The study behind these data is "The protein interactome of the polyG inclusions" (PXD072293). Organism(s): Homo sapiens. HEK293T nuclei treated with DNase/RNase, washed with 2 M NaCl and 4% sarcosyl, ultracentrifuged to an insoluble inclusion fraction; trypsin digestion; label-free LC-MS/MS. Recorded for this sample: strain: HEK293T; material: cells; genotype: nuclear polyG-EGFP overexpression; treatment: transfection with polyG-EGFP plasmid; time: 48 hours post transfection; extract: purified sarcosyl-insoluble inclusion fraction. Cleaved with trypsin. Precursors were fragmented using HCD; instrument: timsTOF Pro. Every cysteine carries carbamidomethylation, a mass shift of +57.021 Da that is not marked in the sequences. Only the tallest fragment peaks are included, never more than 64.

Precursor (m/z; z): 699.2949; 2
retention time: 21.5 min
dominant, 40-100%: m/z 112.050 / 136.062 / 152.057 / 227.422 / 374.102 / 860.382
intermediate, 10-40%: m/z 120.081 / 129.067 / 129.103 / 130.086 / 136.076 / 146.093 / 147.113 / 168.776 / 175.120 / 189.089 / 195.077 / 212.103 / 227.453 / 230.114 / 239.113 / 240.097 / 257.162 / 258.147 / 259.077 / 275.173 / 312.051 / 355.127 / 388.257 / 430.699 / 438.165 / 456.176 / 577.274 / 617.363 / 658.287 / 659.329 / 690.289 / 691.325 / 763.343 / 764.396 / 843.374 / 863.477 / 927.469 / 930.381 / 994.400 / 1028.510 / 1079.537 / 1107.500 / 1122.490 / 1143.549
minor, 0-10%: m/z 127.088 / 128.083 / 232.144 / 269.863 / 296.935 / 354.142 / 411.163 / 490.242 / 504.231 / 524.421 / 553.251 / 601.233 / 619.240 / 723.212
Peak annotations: 175.120 y1 +R | 490.242 y4 +SNN | 577.274 y5 +S | 763.343 y7 +GE | 860.382 y8 +P | 430.699 y8^2 | 504.231 y9^2 +F | 1122.490 y10 +D | 843.374 y8-NH3 | 212.103 b2-CH4SO | 259.077 b2-NH3 | 374.102 b3-NH3 | 690.289 p-H2O^2 | 120.081 imm. F
Plausible peptides:
1. QM(ox)DFPGESSNNR - 99%
PTMs: oxidation on M2 | Calculated mass: 1396.5677 Da | Bond coverage: 7 of 11 | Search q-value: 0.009 | Protein: Zinc finger protein 638 (ZNF638, Q14966) | Protein positions: 271-282 | Precursor neutral mass: 1396.575 Da | Residues whose order the peaks leave open: Q1-M2, G6-E7, S9-N11